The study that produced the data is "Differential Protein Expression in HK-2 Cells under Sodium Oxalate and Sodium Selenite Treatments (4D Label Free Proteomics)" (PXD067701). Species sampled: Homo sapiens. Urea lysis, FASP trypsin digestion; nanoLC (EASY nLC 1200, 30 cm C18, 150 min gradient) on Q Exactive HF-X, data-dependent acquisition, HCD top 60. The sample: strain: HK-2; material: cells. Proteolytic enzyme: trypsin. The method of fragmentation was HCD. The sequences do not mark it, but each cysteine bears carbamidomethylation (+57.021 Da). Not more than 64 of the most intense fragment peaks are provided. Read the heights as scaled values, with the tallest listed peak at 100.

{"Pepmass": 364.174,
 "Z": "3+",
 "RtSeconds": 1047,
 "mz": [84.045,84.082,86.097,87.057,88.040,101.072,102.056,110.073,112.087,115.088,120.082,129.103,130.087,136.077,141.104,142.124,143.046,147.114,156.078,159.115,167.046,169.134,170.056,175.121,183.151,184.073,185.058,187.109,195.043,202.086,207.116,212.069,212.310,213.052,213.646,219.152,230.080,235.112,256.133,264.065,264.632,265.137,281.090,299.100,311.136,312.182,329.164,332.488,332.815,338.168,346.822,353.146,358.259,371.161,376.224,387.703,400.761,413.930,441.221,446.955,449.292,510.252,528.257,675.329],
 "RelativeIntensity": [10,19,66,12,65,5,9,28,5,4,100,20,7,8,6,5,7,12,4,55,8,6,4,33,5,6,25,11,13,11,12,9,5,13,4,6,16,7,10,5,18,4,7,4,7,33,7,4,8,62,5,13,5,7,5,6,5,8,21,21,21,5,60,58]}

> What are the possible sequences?
DNSVFSEHR
Assignment confidence: 0.99
Next best: none

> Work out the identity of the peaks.
175.121 [y1], 312.182 [y2], 441.221 [y3], 528.257 [y4], 264.632 [y4(2+)], 675.329 [y5], 338.168 [y5(2+)], 387.703 [y6(2+)], 230.080 [b2], 510.252 [y4-H2O], 329.164 [y5-H2O(2+)], 212.069 [b2-H2O], 213.052 [b2-NH3], 299.100 [b3-H2O], 88.040 [a1], 202.086 [a2], 159.115 [internal SV-CO], 187.109 [internal SV], 207.116 [internal FS-CO], 235.112 [internal FS], 84.045 [E-H2O immonium], 87.057 [N immonium], 102.056 [E immonium], 110.073 [H immonium], 112.087 [R-NH3 immonium], 120.082 [F immonium]

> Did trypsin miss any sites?
Missed sites: 0.

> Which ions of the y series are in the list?
y1, y2, y3, y4, y5 and y6.

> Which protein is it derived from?
Clathrin heavy chain 2 (CLTCL1, P53675), residues 1014 to 1022; it is shared, with other genes numbering 1.

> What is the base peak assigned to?
m/z 120.082 corresponds to F immonium, i.e. the immonium ion of phenylalanine.